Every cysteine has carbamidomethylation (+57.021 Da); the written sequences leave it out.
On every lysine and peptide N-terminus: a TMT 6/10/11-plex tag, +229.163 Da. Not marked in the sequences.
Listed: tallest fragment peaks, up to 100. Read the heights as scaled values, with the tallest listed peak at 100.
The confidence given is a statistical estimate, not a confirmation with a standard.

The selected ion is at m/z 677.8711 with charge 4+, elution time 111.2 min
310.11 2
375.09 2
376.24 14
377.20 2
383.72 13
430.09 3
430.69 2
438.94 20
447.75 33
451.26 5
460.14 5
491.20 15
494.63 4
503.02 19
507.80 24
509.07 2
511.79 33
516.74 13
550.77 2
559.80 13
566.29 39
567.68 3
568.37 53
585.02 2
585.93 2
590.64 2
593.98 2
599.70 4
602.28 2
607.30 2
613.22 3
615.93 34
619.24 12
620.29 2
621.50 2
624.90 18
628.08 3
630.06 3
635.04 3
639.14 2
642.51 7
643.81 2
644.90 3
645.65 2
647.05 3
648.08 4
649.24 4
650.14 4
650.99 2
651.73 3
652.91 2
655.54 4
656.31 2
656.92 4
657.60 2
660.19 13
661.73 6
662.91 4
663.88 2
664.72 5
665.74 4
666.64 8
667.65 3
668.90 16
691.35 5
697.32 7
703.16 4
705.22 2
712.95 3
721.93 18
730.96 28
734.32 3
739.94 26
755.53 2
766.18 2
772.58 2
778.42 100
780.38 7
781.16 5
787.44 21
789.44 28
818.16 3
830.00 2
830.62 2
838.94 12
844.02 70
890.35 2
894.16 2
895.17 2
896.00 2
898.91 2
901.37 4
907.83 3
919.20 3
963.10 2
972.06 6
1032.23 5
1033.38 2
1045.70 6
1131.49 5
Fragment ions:
376.24	y1
491.20	y2
619.24	y3
766.18	y4
383.72	y4^2
447.75	y5^2
511.79	y6^2
568.37	y7^2
624.90	y8^2
739.94	y10^2
789.44	y11^2
838.94	y12^2
705.22	b4
516.74	b7^2
1131.49	b8
566.29	b8^2
615.93	b9^2
787.44	b12^2
844.02	b13^2
721.93	b11-18^2
778.42	b12-18^2
666.64	y9-18^2 or y9-17^2
730.96	b11^2 or y10-18^2
377.20	y1 iso1
620.29	y3 iso1
Best candidate: TMQDITLVVETLLQQM(+15.99)QDK
Match confidence: 99%
PTMs: oxidation on M16; Share of listed intensity explained: 65%; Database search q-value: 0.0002; From protein: Heat shock factor-binding protein 1 (Hsbp1, Q9CQZ1); Protein positions: 8-26; Protein's organism: Mus musculus; Precursor neutral mass: 2707.455 Da; Order taken from the database: T1-D4, I5-L7, E10-T11

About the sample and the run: Origin (species): Mus musculus. The digesting enzyme was trypsin. Fragmentation by CID. Expect fragment mass errors of up to 0.5 m/z.